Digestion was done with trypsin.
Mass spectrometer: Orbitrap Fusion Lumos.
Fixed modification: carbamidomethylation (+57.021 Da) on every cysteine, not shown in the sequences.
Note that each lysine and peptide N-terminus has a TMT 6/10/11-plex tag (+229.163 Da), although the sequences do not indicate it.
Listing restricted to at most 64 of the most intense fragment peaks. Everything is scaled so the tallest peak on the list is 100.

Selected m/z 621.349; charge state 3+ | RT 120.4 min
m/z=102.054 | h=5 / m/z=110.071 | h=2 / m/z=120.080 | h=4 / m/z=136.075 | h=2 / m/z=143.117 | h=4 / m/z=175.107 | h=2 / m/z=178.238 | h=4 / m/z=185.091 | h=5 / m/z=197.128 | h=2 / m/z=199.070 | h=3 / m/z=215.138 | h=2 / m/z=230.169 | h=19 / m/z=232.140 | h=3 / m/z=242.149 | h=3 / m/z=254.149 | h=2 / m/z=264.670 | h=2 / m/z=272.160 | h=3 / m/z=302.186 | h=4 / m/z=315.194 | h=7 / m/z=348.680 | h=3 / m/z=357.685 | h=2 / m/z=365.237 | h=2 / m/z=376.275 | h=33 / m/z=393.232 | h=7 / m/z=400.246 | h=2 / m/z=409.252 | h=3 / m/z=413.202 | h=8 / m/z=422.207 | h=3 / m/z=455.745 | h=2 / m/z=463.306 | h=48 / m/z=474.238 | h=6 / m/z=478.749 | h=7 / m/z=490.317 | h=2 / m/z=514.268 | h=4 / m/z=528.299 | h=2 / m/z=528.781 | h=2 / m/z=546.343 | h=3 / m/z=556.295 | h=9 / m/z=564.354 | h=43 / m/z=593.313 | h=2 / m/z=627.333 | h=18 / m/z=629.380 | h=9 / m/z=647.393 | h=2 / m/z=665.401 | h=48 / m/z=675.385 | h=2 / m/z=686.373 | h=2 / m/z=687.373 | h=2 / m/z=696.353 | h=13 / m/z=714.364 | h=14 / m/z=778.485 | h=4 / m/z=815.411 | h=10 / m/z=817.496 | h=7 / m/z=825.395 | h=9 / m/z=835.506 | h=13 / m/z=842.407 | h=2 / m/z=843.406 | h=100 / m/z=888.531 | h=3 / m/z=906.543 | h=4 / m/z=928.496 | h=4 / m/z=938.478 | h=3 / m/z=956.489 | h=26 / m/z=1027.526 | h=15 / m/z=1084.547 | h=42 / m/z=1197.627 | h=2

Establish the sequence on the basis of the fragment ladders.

Precursor: m/z 621.349; charge: 3+; neutral mass: 1861.025 Da.

Reading from the C-terminal end, the y series starts at water plus a proton (19.018):
y1 376.275: +357.257 = K(+229.16)
y2 463.306: +87.031 = S
y3 564.354: +101.048 = T
y4 665.401: +101.047 = T
y5 778.485: +113.084 = L/I
y6 835.506: +57.021 = G
y7 906.543: +71.037 = A
Difference between MH+ and the last y ion: 955.49 = a gap (residues unknown)

The b-ion series, read from the N-terminus, with a start of 1.007 (one proton):
b1 393.232: +392.225 = Y with the terminal +229.16
b2 556.295: +163.063 = Y
b3 627.333: +71.038 = A
b4 714.364: +87.031 = S
b5 843.406: +129.042 = E
b6 956.489: +113.083 = L/I
b7 1027.526: +71.037 = A
b8 1084.547: +57.021 = G
b9 1197.627: +113.080 = L/I

For the matched peptide, YYASEIAGLTTSK, the calculated mass is 1861.024 Da. These steps cannot tell L from I.

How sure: confident, 99%
Fragment annotation:
ion	m/z
imm. E	102.054
imm. Y	136.075
int LT-H2O	197.128
int LT	215.138
intact tag	230.169
int IAG	242.149
int GLT-H2O	254.149
int GLT	272.160
a1	365.237
y1	376.275
b1	393.232
y6-H2O(2+)	409.252
y2	463.306
a2	528.299
y3-H2O	546.343
b2	556.295
y3	564.354
b3	627.333
y4-H2O	647.393
y4	665.401
a4	686.373
b4-H2O	696.353
b4	714.364
y5	778.485
a5	815.411
y6-H2O	817.496
b5-H2O	825.395
y6	835.506
b5	843.406
y7-H2O	888.531
y7	906.543
a6	928.496
b6-H2O	938.478
b6	956.489
b7	1027.526
b8	1084.547
b9	1197.627